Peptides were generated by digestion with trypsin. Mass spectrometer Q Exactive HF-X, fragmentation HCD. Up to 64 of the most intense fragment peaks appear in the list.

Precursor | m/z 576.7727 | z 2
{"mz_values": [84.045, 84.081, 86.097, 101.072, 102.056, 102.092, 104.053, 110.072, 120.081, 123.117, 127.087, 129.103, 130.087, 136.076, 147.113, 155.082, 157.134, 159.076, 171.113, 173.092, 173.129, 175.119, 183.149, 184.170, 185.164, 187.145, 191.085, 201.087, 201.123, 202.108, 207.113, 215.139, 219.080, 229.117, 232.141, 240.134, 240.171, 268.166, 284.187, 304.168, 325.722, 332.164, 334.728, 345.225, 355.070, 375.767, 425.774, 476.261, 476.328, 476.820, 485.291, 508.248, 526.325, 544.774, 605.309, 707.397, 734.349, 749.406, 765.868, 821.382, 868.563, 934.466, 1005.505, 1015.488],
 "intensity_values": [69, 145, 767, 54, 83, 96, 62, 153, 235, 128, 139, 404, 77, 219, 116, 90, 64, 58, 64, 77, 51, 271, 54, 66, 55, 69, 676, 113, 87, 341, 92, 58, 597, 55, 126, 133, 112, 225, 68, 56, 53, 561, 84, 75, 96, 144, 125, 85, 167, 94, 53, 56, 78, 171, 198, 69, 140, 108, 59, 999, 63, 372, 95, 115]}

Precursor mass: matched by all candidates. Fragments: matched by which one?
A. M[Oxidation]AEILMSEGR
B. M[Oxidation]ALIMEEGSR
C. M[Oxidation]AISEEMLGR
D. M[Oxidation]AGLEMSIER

Answer: C

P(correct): 99%
Fragment annotation: y7 (821.382) | L/I immonium (86.097) | a2 (191.085) | b2 (219.080) | b3 (332.164) | y8 (934.466) | y1 (175.119) | b3-CH4SO (268.166) | y5 (605.309) | parent-CH4SO^2+ (544.774) | y6 (734.349) | y2 (232.141) | y9 (1005.505) | b2-CH4SO (155.082) | int(IS) (201.123) | y4 (476.261) | E immonium (102.056) | y3 (345.225) | E-H2O immonium (84.045) | int(LG) (171.113) | M immonium (104.053) | a3 (304.168) | int(IS-CO) (173.129)